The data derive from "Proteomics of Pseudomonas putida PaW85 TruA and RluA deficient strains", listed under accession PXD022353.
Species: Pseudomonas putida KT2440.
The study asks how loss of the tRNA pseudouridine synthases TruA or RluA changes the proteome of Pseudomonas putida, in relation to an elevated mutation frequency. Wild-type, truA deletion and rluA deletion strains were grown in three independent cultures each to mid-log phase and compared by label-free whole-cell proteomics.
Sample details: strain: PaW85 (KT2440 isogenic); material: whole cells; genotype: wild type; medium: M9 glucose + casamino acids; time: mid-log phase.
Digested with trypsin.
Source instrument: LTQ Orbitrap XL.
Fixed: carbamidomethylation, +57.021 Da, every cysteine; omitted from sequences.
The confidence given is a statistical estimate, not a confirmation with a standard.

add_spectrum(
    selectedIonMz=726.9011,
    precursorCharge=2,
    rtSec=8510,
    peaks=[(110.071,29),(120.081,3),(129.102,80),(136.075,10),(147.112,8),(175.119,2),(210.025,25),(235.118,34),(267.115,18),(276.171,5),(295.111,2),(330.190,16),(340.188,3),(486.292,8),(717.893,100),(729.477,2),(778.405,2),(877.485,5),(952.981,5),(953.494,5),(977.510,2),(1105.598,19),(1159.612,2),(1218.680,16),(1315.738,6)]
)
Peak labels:
  175.119 y1 +R
  877.485 y7
  1105.598 y9 +EV
  1218.680 y10 +L
  1315.738 y11 +P
  235.118 b2 +HP
  330.190 b3-H2O
  717.893 precursor-H2O^2
  340.188 internal PLE
  110.071 immonium H
  136.075 immonium Y
Putative IDs:
1) HPLEVVLQYAQR	high, 90%
PTMs: none | Theoretical neutral mass: 1451.7885 Da | Matched intensity: 59% | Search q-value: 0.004 | Protein: D-2-hydroxyglutarate dehydrogenase (ydiJ, Q88EH0) | Residues: 995-1006 | Taxon: Pseudomonas putida | Neutral mass: 1451.788 Da